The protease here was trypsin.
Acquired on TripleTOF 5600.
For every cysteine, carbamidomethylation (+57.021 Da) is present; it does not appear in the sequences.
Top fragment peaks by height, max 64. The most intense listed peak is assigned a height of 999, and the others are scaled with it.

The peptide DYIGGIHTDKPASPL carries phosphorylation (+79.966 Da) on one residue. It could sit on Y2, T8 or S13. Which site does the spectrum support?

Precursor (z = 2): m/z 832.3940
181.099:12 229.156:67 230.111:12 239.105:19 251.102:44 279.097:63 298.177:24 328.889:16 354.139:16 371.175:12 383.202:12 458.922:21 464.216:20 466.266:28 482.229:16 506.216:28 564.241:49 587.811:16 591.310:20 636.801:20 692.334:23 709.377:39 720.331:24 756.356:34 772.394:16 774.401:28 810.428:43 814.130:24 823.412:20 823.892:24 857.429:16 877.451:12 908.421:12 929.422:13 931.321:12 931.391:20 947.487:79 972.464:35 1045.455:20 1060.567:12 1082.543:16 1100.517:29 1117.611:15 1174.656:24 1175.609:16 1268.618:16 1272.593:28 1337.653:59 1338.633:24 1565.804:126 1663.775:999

The modification is on S13: DYIGGIHTDKPAS[+79.9663]PL. Agreement with y5 at 564.241, y6 at 692.334 and b10 at 1100.517 is found for S13 but not for T8. The fragment evidence, b2 at 279.097, y5 at 564.241 and b7 at 756.356, agrees with S13 but not with Y2.

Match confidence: 99%
Peak assignments: y2 at 229.16 | y5 at 564.24 | y6 at 692.33 | y8 at 908.42 | y9 at 1045.46 | y12 at 1272.59 | y12^2+ at 636.80 | b2 at 279.10 | b5 at 506.22 | b7 at 756.36 | b8 at 857.43 | b10 at 1100.52 | b12 at 1268.62 | y3-98 at 298.18 | y5-98 at 466.27 | y7-98 at 709.38 | y8-98 at 810.43 | y9-98 at 947.49 | y10-98 at 1060.57 | y11-98 at 1117.61 | y12-98^2+ at 587.81 | b10-18 at 1082.54 | b13-98 at 1337.65 | a2 at 251.10 | precursor-17^2+ at 823.89 | precursor at 1663.78 | int. HTD at 354.14